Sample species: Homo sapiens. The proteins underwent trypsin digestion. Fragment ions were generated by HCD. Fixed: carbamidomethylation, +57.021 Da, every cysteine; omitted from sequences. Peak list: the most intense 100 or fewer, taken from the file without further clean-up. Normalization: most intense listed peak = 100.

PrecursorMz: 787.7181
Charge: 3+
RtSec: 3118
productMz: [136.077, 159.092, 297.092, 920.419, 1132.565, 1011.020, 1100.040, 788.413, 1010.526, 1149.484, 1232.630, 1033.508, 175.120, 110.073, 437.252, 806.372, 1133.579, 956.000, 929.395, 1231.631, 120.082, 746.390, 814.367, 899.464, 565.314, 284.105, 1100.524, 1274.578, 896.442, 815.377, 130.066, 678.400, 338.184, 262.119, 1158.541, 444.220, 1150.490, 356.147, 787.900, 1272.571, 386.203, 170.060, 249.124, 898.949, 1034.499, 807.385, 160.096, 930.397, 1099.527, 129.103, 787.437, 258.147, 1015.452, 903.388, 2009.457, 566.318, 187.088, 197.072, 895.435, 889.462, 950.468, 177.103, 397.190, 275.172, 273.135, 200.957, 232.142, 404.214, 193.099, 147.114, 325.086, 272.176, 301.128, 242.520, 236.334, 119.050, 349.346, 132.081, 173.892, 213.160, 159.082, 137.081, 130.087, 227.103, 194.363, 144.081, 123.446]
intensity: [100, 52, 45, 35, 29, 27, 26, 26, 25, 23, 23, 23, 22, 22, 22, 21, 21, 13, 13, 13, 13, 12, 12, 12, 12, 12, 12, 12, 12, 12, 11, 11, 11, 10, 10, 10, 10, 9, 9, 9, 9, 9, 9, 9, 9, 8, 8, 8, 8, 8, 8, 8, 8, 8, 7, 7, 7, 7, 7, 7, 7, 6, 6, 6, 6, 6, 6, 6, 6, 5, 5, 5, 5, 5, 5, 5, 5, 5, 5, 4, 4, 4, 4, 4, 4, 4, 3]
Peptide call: YCQLEN(deam)AHLVVINSWEEQK
Reliability: fairly high, 95%
Next best: none
Chemical formula: C104H157N27O34S
Theoretical neutral mass: 2360.1107 Da
Precursor error: +9.2 ppm
Protein match: Asialoglycoprotein receptor 2 (ASGR2, P07307)
Taxon: Homo sapiens
Residues the ladder does not order: C2-L4, E5-L9, S14-E16
Annotation:
110.073: imm. H
129.103: y1-H2O
130.087: y1-NH3
136.077: imm. Y
137.081: imm. Y isotope
147.114: y1
159.092: imm. W
160.096: imm. W isotope
213.160: internal LV
258.147: y2-NH3
275.172: y2
386.203: y3-H2O
404.214: y3
806.372: y6
898.949: y15²⁺
903.388: y7-NH3
920.419: y7
1010.526: y17-H2O²⁺
1011.020: y17-H2O²⁺ isotope
1033.508: y8
1099.527: y18²⁺
1132.565: y9
1231.631: y10